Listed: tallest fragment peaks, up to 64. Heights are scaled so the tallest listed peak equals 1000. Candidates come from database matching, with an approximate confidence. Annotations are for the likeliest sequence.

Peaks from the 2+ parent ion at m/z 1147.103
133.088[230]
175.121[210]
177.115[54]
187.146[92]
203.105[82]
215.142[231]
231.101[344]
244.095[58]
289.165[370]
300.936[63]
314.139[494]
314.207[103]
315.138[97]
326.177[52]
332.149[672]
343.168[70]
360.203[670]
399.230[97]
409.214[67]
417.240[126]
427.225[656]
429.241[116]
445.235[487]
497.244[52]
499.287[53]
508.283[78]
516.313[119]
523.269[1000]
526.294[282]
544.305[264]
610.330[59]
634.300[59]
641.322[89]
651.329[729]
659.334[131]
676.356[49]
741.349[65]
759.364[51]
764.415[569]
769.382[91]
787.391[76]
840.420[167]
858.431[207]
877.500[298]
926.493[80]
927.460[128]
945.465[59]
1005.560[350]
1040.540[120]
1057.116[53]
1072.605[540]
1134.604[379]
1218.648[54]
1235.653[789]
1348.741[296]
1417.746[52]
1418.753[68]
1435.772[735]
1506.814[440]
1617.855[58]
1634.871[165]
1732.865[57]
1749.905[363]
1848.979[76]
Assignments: y4 = 523.269, y10 = 1235.653, y12 = 1435.772, y5 = 651.329, b3 = 332.149, y3 = 360.203, b4-H2O = 427.225, y6 = 764.415, b3-H2O = 314.139, b4 = 445.235, y13 = 1506.814, y9 = 1134.604, y2 = 289.165, y15 = 1749.905, y8 = 1005.560, b2 = 231.101, y7 = 877.500, y11 = 1348.741, b5-H2O = 526.294, b5 = 544.305, int TL = 215.142, y1 = 175.121, b8 = 858.431, b8-H2O = 840.420, y14 = 1634.871, b6 = 659.334, b9-H2O = 927.460, a4 = 417.240, b10-H2O = 1040.540, a5 = 516.313, int TLVD = 429.241, int TL-CO = 187.146, b7-H2O = 769.382, b6-H2O = 641.322, a2 = 203.105, y16 = 1848.979, b7 = 787.391, int VDQ = 343.168, y12-NH3 = 1418.753, y5-NH3 = 634.300, b9 = 945.465, y14-NH3 = 1617.855, int DQ = 244.095, y15-NH3 = 1732.865
Best candidate: TETLVDQASLTEQLLQYANR
Probability correct: 0.99
Modified residues: none | Cleavages seen: 18 of 19 | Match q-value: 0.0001

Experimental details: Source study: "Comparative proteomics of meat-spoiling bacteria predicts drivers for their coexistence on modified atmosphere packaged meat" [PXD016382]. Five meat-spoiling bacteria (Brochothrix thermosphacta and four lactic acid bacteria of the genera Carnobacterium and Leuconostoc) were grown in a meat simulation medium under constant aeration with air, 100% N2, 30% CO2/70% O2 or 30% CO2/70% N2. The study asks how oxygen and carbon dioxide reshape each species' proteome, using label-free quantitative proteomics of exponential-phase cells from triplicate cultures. Digestion enzyme: trypsin. How were the spectra acquired? On Q Exactive HF-X, using HCD.